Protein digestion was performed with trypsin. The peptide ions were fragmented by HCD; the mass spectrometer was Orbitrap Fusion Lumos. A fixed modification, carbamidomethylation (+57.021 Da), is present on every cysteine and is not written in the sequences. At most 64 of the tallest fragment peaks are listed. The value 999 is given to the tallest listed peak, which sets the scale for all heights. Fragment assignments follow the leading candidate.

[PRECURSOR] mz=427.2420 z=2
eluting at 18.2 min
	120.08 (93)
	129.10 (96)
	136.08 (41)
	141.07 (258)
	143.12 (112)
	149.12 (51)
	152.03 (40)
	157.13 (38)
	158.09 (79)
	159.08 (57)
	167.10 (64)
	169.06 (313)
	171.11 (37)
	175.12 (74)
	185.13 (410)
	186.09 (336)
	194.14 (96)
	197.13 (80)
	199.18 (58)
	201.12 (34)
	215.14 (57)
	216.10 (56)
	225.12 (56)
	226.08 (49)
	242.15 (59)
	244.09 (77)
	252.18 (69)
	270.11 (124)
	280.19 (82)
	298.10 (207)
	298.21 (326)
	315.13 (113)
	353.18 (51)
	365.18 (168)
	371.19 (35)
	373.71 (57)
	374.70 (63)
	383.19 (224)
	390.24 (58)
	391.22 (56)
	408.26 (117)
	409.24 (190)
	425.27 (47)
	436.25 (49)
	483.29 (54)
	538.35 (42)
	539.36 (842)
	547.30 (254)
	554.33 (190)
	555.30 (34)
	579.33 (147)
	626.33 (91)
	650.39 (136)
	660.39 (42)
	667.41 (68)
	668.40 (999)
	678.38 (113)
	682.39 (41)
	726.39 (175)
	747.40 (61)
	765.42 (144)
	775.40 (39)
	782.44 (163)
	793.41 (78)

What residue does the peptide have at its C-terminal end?
Residue: arginine (R).

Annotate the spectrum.
185.13 [y1], 298.21 [y2], 539.36 [y4], 668.40 [y5], 782.44 [y6], 186.09 [b2], 315.13 [b3], 409.24 [y3-NH3], 650.39 [y5-H2O], 765.42 [y6-NH3], 169.06 [b2-NH3], 298.10 [b3-NH3], 158.09 [a2], 216.10 [internal-NE-CO], 226.08 [internal-NE-H2O], 242.15 [internal-LQ], 244.09 [internal-NE], 353.18 [internal-ELQ-H2O], 371.19 [internal-ELQ]

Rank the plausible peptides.
ANELQLR[Label:13C(6)15N(4)]
Certainty: high

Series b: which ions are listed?
b2 and b3.

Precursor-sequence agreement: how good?
m/z (calc) = 427.2419; error = +0.2 ppm.

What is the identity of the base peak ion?
Assignment for m/z 668.40: y5, i.e. the last 5 residues (ELQLR), charge 1+.